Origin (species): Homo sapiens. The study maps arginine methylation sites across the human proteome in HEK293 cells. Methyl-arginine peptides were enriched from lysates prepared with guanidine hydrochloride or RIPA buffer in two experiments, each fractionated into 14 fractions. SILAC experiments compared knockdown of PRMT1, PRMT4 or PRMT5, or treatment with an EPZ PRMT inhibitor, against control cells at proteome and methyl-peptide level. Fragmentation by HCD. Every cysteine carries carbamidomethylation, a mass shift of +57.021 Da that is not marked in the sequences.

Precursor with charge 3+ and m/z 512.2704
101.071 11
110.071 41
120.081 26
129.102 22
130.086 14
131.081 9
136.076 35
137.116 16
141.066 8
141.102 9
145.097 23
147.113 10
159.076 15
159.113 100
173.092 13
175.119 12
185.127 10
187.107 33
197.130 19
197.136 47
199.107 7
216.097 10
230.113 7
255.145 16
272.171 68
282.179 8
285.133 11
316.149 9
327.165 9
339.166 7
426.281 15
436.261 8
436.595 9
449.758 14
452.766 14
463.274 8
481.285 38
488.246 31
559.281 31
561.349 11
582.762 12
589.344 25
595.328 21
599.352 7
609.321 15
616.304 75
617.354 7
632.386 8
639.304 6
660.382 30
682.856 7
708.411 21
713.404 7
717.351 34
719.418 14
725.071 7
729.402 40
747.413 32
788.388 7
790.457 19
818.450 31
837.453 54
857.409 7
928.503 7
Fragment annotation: 175.12 y1, 272.17 y2, 488.25 y4, 559.28 y5, 616.30 y6, 717.35 y7, 788.39 y8, 426.28 b4, 589.34 b5, 660.38 b6, 747.41 b7, 818.45 b8, 255.15 y2-NH3, 857.41 y9-H2O, 729.40 b7-H2O, 561.35 a5, 632.39 a6, 719.42 a7, 790.46 a8, 216.10 internal-GAS, 230.11 internal-ASA, 136.08 immonium Y
Call: ARVVYASATGASEPR
Confidence: very strong
Molecular formula: C65H107N21O22
Precursor error: -0.4 ppm
Bond coverage: 10 of 14
Observed mass: 1533.789 Da